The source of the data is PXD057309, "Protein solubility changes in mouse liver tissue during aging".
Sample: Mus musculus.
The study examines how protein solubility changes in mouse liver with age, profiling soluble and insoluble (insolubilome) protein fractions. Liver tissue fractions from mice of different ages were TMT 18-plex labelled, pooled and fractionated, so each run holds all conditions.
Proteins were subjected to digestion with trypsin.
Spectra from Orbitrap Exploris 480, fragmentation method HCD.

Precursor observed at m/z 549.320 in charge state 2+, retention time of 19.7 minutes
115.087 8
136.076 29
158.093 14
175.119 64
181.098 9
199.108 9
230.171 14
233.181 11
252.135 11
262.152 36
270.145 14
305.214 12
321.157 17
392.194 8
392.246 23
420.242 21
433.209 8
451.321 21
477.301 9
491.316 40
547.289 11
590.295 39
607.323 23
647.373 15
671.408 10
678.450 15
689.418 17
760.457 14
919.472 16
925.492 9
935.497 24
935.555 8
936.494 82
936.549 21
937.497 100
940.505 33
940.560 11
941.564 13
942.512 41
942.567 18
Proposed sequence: [+304.2071]-SVPTAYR [0.99]
Molecular formula: C43[13C]7H81N11[15N]2O14; Bond coverage: 5 of 6; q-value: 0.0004; Protein match: Splicing factor, suppressor of white-apricot homolog (Sfswap, Q3USH5); Protein positions: 821-827; Taxon: Mus musculus; Observed mass: 1096.625 Da; Order taken from the database: P3-T4
Assigned peaks: 175.12 is y1 | 491.32 is b2 | 590.30 is y5-NH3 | 136.08 is Imm-Y | 607.32 is y5 | 392.25 is b1 | 321.16 is y2-NH3 | 689.42 is b4 | 270.15 is int. PTA | 158.09 is y1-NH3 | 760.46 is b5 | 305.21 is tag ion | 252.14 is int. PTA-H2O | 671.41 is b4-H2O | 433.21 is int. PTAY | 392.19 is y3-NH3